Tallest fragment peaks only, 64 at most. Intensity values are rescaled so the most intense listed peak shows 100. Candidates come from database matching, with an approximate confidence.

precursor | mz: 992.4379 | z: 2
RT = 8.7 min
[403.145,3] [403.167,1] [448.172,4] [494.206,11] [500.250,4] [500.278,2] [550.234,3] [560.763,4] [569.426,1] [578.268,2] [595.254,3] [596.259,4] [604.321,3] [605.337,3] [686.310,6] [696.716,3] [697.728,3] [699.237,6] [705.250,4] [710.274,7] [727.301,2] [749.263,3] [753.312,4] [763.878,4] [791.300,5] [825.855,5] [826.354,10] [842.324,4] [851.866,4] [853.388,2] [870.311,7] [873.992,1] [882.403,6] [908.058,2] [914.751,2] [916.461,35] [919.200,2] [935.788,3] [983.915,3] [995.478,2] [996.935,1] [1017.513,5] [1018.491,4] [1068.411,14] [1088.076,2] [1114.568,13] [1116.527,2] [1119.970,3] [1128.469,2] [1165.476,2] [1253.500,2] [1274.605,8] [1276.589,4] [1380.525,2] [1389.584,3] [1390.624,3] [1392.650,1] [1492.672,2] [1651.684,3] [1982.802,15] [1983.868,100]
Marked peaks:
m/z 494.21: b3
m/z 500.25: y9-H2O^2
m/z 595.25: b4
m/z 604.32: y5
m/z 686.31: y12-H2O^2
m/z 710.27: b5
m/z 825.86: y14^2
m/z 870.31: b6
m/z 882.40: y15^2
m/z 916.46: y8
m/z 1017.51: y9
m/z 1068.41: b8
m/z 1114.57: y10
m/z 1274.61: y11
m/z 1983.87: parent
Peptide: [Carbamidomethyl]-YLC[Carbamidomethyl]TDC[Carbamidomethyl]PTPSQC[Carbamidomethyl]VVAR (confidence 0.90)
Elemental formula: C81H130N24O28S3
Mass error: -1.8 ppm
Explained intensity: 60%
Measured neutral mass: 1982.861 Da
Stretches of unproven order: P9-Q11, C12-R16

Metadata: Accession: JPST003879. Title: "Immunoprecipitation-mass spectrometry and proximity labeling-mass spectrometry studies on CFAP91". The sample was taken from Mus musculus. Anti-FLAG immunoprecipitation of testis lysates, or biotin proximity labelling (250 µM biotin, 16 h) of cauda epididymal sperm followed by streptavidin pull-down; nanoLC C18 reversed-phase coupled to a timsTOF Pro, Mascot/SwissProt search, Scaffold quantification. Sample details: method: nanoLC-MS/MS, timsTOF Pro. Peptides were generated by digestion with trypsin.